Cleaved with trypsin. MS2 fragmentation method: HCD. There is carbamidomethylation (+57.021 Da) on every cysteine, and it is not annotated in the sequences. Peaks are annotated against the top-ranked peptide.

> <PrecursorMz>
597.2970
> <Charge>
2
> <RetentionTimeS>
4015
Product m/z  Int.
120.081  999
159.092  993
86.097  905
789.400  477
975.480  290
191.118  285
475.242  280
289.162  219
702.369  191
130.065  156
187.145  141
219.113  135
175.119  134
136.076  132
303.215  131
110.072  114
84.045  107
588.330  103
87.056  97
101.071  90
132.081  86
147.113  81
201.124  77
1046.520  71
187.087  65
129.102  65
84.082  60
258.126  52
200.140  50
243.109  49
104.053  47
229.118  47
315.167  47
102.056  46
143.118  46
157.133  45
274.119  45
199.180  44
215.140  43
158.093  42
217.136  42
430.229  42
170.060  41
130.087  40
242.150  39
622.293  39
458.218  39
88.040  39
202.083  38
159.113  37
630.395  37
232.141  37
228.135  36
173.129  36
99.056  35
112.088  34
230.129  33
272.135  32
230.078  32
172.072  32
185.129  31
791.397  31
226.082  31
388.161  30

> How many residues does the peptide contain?
Residues: 10.

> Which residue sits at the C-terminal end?
Arginine, symbol R.

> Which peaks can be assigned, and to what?
86.097	Imm-L/I
87.056	Imm-N
112.088	Imm-R-NH3
120.081	Imm-F
158.093	y1-NH3
159.092	Imm-W
175.119	y1
191.118	a2
200.140	int(NL-CO)
202.083	int(SN)
219.113	b2
228.135	int(NL)
230.129	int(AW-CO)
232.141	y2
258.126	int(AW)
272.135	y3-NH3
274.119	int(WS)
289.162	y3
315.167	int(SNL)
388.161	int(WSN)
458.218	y4-NH3
475.242	y4
588.330	y5
702.369	y6
789.400	y7
975.480	y8
1046.520	y9

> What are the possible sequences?
FAWSNLWGGR, probability 99%

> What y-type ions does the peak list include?
y1, y2, y3, y4, y5, y6, y7, y8 and y9.

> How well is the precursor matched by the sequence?
Since the calculated m/z is 597.2962, the error works out to +1.4 ppm.

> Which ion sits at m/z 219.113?
Ion: b2. m/z: 219.113. Corresponds to the first 2 residues (FA), charge 1+.